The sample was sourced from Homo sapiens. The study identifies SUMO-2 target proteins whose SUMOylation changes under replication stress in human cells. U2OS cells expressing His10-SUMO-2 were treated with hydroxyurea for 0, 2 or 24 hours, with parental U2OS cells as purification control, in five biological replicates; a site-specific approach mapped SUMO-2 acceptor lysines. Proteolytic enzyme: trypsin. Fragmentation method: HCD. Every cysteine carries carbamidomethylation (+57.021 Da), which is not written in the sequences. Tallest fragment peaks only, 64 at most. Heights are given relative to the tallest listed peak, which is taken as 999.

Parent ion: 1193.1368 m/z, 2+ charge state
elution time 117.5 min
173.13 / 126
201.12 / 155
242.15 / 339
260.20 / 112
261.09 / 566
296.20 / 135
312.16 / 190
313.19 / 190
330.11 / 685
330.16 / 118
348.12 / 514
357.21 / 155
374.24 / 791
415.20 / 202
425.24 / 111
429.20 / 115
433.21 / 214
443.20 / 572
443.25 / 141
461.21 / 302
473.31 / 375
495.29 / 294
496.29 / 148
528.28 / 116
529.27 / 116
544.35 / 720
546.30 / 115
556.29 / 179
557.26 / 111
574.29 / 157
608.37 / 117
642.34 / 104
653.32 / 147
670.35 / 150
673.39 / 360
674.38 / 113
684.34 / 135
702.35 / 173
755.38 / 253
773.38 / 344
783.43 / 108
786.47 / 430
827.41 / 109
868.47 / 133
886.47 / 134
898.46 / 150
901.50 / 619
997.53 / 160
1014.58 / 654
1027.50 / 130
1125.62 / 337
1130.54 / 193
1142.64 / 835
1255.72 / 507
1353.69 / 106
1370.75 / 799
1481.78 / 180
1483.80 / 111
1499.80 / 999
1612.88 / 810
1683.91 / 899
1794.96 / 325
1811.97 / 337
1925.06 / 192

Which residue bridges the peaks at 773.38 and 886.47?
The gap comes to 113.09. The residue that fits is leucine or isoleucine (L/I), residue mass 113.08.

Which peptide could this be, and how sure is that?
MESILQALEDIQLDLEAVNIK
Estimated probability: 0.99

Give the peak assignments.
  260.20 y2
  374.24 y3
  473.31 y4
  544.35 y5
  673.39 y6
  786.47 y7
  901.50 y8
  1014.58 y9
  1142.64 y10
  1255.72 y11
  1370.75 y12
  1499.80 y13
  1612.88 y14
  1683.91 y15
  1811.97 y16
  1925.06 y17
  261.09 b2
  348.12 b3
  461.21 b4
  574.29 b5
  702.35 b6
  773.38 b7
  886.47 b8
  1130.54 b10
  357.21 y3-NH3
  1125.62 y10-NH3
  1481.78 y13-H2O
  1794.96 y16-NH3
  330.11 b3-H2O
  443.20 b4-H2O
  556.29 b5-H2O
  684.34 b6-H2O
  755.38 b7-H2O
  433.21 a4
  546.30 a5
  173.13 int(SI-CO)
  201.12 int(SI)
  242.15 int(LQ)
  312.16 int(ESI-H2O)
  313.19 int(LQA)
  330.16 int(ESI)
  429.20 int(ALED)
  443.25 int(ESIL)

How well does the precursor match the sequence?
With a calculated m/z of 1193.1327, the error comes to +3.4 ppm.

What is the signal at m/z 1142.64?
The signal at m/z 1142.64 is annotated y10: the last 10 residues (QLDLEAVNIK), charge 1+.

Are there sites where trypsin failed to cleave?
None present.

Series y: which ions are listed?
y2, y3, y4, y5, y6, y7, y8, y9, y10, y11, y12, y13, y14, y15, y16 and y17.